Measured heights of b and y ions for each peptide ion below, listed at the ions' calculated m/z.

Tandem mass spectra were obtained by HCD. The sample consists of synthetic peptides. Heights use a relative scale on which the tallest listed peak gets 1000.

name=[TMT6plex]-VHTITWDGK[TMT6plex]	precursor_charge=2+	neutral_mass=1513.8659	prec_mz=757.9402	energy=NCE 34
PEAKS
1186.642  444 y(8)
1082.583  407 b(7)
1049.583  333 y(7)
948.535  333 y(6)
835.451  593 y(5)
781.477  148 b(5)
734.403  259 y(4)
680.429  296 b(4)
593.825  222 y(8) 2+
567.345  296 b(3)
548.324  259 y(3)
466.298  444 b(2)
433.297  1000 y(2)
376.276  111 y(1)
329.239  778 b(1)
$$$$

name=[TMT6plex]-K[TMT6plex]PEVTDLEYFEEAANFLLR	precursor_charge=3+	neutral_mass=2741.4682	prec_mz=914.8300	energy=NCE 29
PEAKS
1614.816  87 y(13)
1501.732  87 y(12)
1372.690  304 y(11)
1370.793  130 b(8)
1209.626  391 y(10)
1128.667  87 b(6)
1062.558  391 y(9)
1005.527  43 b(13) 2+
970.009  130 b(12) 2+
933.515  348 y(8)
905.487  217 b(11) 2+
840.966  174 b(10) 2+
804.473  261 y(7)
767.432  435 b(9) 2+
733.436  217 y(6)
685.900  1000 b(8) 2+
662.398  87 y(5)
621.379  304 b(7) 2+
587.428  174 b(1)
564.837  1000 b(6) 2+
548.355  43 y(4)
507.323  87 b(5) 2+
456.800  87 b(4) 2+
407.265  130 b(3) 2+
401.287  43 y(3)
294.218  87 b(1) 2+
288.203  43 y(2)
175.119  130 y(1)
$$$$

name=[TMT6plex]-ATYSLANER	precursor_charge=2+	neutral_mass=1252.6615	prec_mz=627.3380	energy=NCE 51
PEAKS
953.469  10 y(8)
852.421  30 y(7)
836.472  30 b(6)
765.434  100 b(5)
689.358  60 y(6)
652.350  770 b(4)
602.326  40 y(5)
565.318  640 b(3)
489.242  90 y(4)
418.204  70 y(3)
402.255  740 b(2)
304.162  130 y(2)
301.207  660 b(1)
245.124  80 y(4) 2+
175.119  1000 y(1)
$$$$

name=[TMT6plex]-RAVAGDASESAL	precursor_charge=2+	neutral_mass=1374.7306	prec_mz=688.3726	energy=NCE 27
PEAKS
1244.643  20 b(11)
1173.606  40 b(10)
1086.574  70 b(9)
957.531  20 b(8)
870.500  30 b(7)
820.368  10 y(9)
799.462  110 b(6)
627.414  30 b(4)
622.825  1000 b(11) 2+
587.307  730 b(10) 2+
577.283  50 y(6)
556.377  30 b(3)
543.791  410 b(9) 2+
506.246  10 y(5)
479.269  60 b(8) 2+
435.753  20 b(7) 2+
419.214  20 y(4)
400.235  540 b(6) 2+
386.271  20 b(1)
290.171  60 y(3)
203.139  90 y(2)
132.102  40 y(1)
$$$$

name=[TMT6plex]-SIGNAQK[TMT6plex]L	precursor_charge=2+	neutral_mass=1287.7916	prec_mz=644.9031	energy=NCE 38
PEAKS
972.604  430 y(7)
859.520  940 y(6)
802.498  200 y(5)
800.446  370 b(6)
688.456  370 y(4)
672.388  410 b(5)
617.418  380 y(3)
601.351  480 b(4)
579.356  780 b(7) 2+
489.360  520 y(2)
487.308  270 b(3)
430.286  530 b(2)
317.202  1000 b(1)
$$$$

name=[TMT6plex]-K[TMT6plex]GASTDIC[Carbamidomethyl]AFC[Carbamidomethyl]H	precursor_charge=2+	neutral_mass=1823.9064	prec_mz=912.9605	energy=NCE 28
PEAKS
1509.814  300 b(10)
1362.745  260 b(9)
1131.677  170 b(7)
1018.593  480 b(6)
835.426  1000 b(11) 2+
807.328  280 y(6)
755.410  690 b(10) 2+
681.876  570 b(9) 2+
646.358  190 b(8) 2+
587.428  170 b(1)
534.213  130 y(4)
509.800  150 b(6) 2+
463.176  240 y(3)
316.107  700 y(2)
156.077  880 y(1)
$$$$

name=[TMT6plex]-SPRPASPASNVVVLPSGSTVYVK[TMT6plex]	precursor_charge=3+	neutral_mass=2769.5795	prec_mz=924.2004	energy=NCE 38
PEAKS
1604.932  20 b(14)
1576.951  40 y(13)
1491.848  20 b(13)
1392.780  40 b(12)
1378.814  20 y(11)
1293.711  20 b(11)
1279.746  40 y(10)
1194.643  60 b(10)
1166.662  320 y(9)
1148.629  30 b(21) 2+
1080.600  20 b(9)
1069.609  40 y(8)
993.568  20 b(8)
982.577  60 y(7)
925.556  30 y(6)
923.523  90 b(17) 2+
838.524  40 y(5)
802.970  40 b(14) 2+
746.428  460 b(13) 2+
737.476  80 y(4)
696.893  970 b(12) 2+
647.359  1000 b(11) 2+
640.377  20 y(10) 2+
638.407  300 y(3)
597.825  660 b(10) 2+
583.835  170 y(9) 2+
540.804  30 b(9) 2+
497.288  20 b(8) 2+
475.344  180 y(2)
376.276  380 y(1)
317.202  30 b(1)
$$$$

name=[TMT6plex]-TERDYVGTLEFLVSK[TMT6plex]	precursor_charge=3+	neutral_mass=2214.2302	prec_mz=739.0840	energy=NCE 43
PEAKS
1393.716  130 b(10)
1151.589  130 b(8)
1050.542  100 b(7)
993.520  30 b(6)
894.452  70 b(5)
822.529  80 y(5)
770.896  40 b(11) 2+
731.389  150 b(4)
675.460  200 y(4)
632.840  150 b(9) 2+
616.362  80 b(3)
576.298  240 b(8) 2+
562.376  470 y(3)
525.775  160 b(7) 2+
497.264  50 b(6) 2+
463.308  1000 y(2)
460.260  180 b(2)
447.730  90 b(5) 2+
376.276  730 y(1)
366.198  470 b(4) 2+
331.218  120 b(1)
308.684  100 b(3) 2+
$$$$

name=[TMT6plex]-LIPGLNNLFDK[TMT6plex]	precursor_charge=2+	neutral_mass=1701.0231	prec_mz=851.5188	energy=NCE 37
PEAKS
1359.783  50 y(10)
1326.762  40 b(10)
1246.699  450 y(9)
1211.735  10 b(9)
1149.646  40 y(8)
1092.625  30 y(7)
1064.667  20 b(8)
979.541  70 y(6)
951.582  30 b(7)
865.498  60 y(5)
837.540  20 b(6)
751.455  60 y(4)
723.497  30 b(5)
680.395  30 y(10) 2+
638.371  170 y(3)
623.853  110 y(9) 2+
610.413  40 b(4)
491.303  120 y(2)
456.338  770 b(2)
376.276  480 y(1)
343.254  1000 b(1)
$$$$

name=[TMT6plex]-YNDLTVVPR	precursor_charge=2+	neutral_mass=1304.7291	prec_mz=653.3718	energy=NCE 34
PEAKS
1034.572  260 b(7)
935.504  320 b(6)
913.510  180 y(8)
836.435  300 b(5)
799.467  60 y(7)
735.387  140 b(4)
684.440  810 y(6)
622.303  1000 b(3)
571.356  100 y(5)
507.276  100 b(2)
470.309  50 y(4)
393.234  200 b(1)
371.240  100 y(3)
272.172  430 y(2)
175.119  220 y(1)
$$$$